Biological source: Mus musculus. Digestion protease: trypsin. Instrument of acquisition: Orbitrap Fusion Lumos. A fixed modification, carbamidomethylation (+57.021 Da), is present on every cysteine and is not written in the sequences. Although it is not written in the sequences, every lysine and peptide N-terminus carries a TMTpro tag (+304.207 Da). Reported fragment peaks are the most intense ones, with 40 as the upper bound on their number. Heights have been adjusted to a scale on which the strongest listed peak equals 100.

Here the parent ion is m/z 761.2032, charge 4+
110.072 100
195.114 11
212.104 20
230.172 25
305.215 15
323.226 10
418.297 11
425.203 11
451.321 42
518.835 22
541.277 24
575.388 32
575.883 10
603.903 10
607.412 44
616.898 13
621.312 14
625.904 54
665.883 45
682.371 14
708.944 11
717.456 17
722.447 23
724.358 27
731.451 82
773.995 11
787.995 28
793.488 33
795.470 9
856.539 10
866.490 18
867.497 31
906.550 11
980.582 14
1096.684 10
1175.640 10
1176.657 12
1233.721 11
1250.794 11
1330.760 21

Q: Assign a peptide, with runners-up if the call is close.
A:
1. LKGELTPNLHPPETIADGVK, almost certain

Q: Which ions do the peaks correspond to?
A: 110.072 (immonium H), 731.451 (b8(2+)), 625.904 (b6(2+)), 665.883 (y10(2+)), 607.412 (y3), 451.321 (y1), 793.488 (y5), 575.388 (b5(2+)), 787.995 (b9(2+)), 722.447 (y4), 518.835 (b4(2+)), 1330.760 (y10), 212.104 (internal PN), 305.215 (intact tag), 616.898 (b6-H2O(2+)), 1250.794 (b6), 425.203 (internal PPET), 1233.721 (y9), 418.297 (b1), 195.114 (internal PP), 906.550 (y6)